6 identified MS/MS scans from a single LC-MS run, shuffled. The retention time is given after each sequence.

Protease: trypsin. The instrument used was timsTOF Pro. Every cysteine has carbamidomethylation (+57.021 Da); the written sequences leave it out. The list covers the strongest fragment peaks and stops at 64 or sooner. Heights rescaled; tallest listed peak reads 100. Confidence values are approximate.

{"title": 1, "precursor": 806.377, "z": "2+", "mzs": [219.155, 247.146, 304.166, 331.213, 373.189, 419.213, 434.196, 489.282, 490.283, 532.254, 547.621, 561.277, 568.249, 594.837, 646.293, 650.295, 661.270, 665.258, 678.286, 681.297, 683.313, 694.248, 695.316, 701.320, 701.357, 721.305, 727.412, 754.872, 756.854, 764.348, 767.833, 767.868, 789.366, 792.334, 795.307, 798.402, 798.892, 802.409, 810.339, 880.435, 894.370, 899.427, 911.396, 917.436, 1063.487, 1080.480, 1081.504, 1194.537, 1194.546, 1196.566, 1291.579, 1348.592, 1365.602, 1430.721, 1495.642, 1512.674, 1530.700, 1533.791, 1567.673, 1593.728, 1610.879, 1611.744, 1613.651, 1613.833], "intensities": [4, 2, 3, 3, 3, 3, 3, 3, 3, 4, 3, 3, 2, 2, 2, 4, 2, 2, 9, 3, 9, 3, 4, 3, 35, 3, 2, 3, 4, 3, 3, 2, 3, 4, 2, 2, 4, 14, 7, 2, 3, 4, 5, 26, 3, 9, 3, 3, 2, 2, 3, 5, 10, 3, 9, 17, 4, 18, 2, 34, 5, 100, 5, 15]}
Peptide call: VFGNNYDTPDGTGVR - secure
Ion assignments:
247.146: b(2)
304.166: b(3)
331.213: y(3)
489.282: y(5)
532.254: b(5)
646.293: y(12)-NH3^2
678.286: b(6)-NH3
683.313: y(13)^2
695.316: b(6)
701.357: y(7)
756.854: y(14)^2
792.334: b(7)-H2O
802.409: y(8)
810.339: b(7)
894.370: b(8)-NH3
899.427: y(9)-H2O
911.396: b(8)
917.436: y(9)
1063.487: y(10)-NH3
1080.480: y(10)
1194.537: y(11)
1291.579: y(12)-NH3
1348.592: y(13)-NH3
1365.602: y(13)
1495.642: y(14)-NH3
1512.674: y(14)
1611.744: precursor
tR = 17.1 min

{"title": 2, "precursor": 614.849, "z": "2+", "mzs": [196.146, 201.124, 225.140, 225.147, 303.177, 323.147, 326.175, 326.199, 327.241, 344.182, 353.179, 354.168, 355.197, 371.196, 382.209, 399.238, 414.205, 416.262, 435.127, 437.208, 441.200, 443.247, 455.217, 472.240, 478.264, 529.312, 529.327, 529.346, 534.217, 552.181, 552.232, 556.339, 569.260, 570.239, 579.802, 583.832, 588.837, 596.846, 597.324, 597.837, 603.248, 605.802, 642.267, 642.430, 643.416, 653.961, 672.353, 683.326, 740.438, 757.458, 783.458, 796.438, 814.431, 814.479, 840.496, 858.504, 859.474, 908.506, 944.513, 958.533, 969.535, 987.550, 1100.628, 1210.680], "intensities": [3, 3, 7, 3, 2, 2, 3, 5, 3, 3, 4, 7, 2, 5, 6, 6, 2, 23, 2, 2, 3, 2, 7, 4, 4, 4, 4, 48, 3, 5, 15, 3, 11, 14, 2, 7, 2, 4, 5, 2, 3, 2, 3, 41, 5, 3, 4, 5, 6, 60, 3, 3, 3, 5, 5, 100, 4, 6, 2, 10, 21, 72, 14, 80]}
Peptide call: QLETDLLLQR - secure
Ion assignments:
303.177: y(2)
344.182: internal LET
353.179: b(3)-H2O
354.168: b(3)-NH3
371.196: b(3)
399.238: y(3)-NH3
416.262: y(3)
443.247: internal TDLL
455.217: b(4)-NH3
472.240: b(4)
529.346: y(4)
569.260: b(5)-H2O
570.239: b(5)-NH3
642.430: y(5)
683.326: b(6)-NH3
740.438: y(6)-NH3
757.458: y(6)
840.496: y(7)-H2O
858.504: y(7)
908.506: b(8)-H2O
969.535: y(8)-H2O
987.550: y(8)
1100.628: y(9)
tR = 23.8 min

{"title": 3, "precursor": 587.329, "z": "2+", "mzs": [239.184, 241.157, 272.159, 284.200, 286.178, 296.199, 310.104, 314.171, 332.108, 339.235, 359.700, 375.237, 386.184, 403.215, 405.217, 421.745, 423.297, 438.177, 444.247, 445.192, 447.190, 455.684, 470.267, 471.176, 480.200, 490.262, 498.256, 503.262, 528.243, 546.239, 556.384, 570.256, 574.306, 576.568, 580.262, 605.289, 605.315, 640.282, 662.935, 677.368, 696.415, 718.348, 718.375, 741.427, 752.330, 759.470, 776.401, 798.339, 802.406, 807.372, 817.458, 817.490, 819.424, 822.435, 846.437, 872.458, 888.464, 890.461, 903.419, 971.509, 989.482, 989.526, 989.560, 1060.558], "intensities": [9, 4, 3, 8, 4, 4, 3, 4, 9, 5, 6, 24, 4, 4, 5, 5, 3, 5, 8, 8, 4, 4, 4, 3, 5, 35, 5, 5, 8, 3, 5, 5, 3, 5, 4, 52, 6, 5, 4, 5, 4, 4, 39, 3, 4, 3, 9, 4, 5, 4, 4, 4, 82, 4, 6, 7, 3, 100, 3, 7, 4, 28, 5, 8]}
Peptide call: LAVATIDDTVR - secure
Ion assignments:
272.159: internal VAT
284.200: b(3)
286.178: internal ATI
332.108: internal DDT
375.237: y(3)
445.192: internal TIDD
490.262: y(4)
605.289: y(5)
718.375: y(6)
802.406: y(7)-NH3
819.424: y(7)
872.458: y(8)-H2O
890.461: y(8)
971.509: y(9)-H2O
989.526: y(9)
1060.558: y(10)
tR = 19.4 min

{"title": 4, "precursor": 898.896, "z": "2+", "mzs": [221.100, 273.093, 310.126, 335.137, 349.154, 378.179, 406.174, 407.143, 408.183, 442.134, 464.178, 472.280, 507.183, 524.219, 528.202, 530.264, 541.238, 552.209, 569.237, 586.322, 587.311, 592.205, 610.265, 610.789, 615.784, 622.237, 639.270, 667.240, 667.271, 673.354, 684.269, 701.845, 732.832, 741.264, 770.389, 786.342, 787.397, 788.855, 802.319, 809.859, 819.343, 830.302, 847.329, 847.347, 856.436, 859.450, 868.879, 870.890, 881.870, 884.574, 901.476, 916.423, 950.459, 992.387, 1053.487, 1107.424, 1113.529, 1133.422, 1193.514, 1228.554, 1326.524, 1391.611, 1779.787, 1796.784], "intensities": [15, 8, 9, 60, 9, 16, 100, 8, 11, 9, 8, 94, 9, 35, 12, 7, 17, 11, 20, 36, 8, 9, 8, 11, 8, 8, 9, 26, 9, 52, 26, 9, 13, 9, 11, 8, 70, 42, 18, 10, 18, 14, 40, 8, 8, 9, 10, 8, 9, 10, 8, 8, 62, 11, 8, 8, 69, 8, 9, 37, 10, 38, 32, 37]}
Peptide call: GYNAYDYYNSNPDIK - secure
Ion assignments:
335.137: b(3)
349.154: internal YNA
378.179: a(4)
406.174: b(4)
464.178: internal NAYD
472.280: y(4)
552.209: b(5)-NH3
569.237: b(5)
586.322: y(5)
667.240: b(6)-NH3
673.354: y(6)
684.269: b(6)
787.397: y(7)
788.855: y(13)^2
830.302: b(7)-NH3
847.329: b(7)
950.459: y(8)
992.387: b(8)-H2O
1113.529: y(9)
1228.554: y(10)
1391.611: y(11)
1796.784: precursor
tR = 19.7 min

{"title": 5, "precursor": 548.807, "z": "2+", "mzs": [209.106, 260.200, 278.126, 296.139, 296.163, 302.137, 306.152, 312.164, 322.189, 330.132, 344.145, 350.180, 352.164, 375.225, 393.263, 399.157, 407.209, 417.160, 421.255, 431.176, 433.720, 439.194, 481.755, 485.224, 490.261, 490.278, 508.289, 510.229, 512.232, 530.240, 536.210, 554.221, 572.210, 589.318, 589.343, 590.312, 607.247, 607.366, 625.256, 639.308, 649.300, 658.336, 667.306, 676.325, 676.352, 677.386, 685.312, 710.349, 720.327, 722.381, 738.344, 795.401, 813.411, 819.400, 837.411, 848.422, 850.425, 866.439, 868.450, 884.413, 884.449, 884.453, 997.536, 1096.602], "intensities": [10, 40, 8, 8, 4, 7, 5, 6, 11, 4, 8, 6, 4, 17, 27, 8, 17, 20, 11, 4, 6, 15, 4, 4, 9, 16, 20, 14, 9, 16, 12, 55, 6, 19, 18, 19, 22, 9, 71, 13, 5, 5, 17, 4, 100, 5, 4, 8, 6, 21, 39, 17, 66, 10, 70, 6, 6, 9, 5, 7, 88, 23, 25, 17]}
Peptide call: VLAHSVDDLK - secure
Ion assignments:
260.200: y(2)
278.126: internal AHS-H2O
296.139: internal AHS
302.137: internal SVD
322.189: internal LAH
330.132: internal VDD
344.145: internal DDL
375.225: y(3)
393.263: a(4)
407.209: y(7)^2
417.160: internal SVDD
421.255: b(4)
433.720: y(8)-H2O^2
439.194: internal HSVD
490.261: y(9)-H2O^2
490.278: b(5)-H2O
508.289: b(5)
589.318: y(5)
589.343: b(6)-H2O
658.336: y(6)-H2O
676.352: y(6)
722.381: b(7)
795.401: y(7)-H2O
813.411: y(7)
819.400: b(8)-H2O
837.411: b(8)
866.439: y(8)-H2O
884.449: y(8)
997.536: y(9)
1096.602: precursor
tR = 11.1 min

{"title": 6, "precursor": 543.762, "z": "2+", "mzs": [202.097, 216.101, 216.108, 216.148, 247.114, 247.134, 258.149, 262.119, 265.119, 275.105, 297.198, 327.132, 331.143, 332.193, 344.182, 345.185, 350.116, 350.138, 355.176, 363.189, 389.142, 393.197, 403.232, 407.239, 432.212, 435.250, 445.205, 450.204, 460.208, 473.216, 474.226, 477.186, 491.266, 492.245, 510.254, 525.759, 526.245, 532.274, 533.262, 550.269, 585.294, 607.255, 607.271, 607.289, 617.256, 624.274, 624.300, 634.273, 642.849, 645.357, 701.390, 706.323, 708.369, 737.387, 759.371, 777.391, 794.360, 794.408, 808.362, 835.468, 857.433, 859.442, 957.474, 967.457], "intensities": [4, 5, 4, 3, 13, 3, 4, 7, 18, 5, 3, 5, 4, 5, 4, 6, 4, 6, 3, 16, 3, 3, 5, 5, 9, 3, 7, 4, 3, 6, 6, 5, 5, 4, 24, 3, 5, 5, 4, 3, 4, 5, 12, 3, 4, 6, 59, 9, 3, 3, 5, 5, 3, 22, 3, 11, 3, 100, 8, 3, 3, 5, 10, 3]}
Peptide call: EYGLNFSEK - secure
Ion assignments:
258.149: y(2)-H2O
262.119: internal NF
265.119: a(2)
275.105: b(2)-H2O
350.138: b(3)
363.189: y(3)
445.205: b(4)-H2O
492.245: y(4)-H2O
510.254: y(4)
607.271: y(5)-NH3
624.300: y(5)
706.323: b(6)-H2O
737.387: y(6)
777.391: y(7)-NH3
794.408: y(7)
957.474: y(8)
tR = 18.9 min